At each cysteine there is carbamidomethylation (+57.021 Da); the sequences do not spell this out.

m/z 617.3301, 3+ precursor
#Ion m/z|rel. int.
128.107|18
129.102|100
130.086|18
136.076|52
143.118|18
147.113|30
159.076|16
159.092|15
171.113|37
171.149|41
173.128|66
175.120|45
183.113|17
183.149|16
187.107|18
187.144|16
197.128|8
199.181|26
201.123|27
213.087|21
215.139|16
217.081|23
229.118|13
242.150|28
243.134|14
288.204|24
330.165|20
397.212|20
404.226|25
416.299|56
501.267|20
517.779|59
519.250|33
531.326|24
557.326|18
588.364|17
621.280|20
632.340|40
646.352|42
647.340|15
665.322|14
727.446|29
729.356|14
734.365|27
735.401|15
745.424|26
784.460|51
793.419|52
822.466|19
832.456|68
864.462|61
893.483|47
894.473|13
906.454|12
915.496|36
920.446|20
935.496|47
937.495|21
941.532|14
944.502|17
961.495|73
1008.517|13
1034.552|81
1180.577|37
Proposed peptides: {"KVSEILGGMAAFDDLRK": "99%"}
Elemental formula: C81H136N22O25S; Precursor error: -4.5 ppm; Matched intensity: 34%; Bond coverage: 11 of 16; Protein match: Glycosyl hydrolase family 13 catalytic domain-containing protein (DPMN_099351, A0A9D4R7K3); Species: Dreissena polymorpha; Order not fixed by the main ion series: K1-I5, L15-R16
Assignments:
y_1-H2O 129.10
y_7 864.46
y_3 416.30
y_6 793.42
b_8 784.46
y_8 935.50
y_5 646.35
y_11 1180.58
b_9 915.50
y_1 147.11
b_7 727.45
y_4 531.33
y_6++ 397.21
int. SEI 330.17
y_1-NH3 130.09
b_5 557.33
y_12++ 647.34

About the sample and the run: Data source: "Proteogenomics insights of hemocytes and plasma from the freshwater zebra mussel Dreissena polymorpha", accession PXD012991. Origin (species): Dreissena polymorpha. The peptides result from digestion with trypsin. Spectrometer: Q Exactive.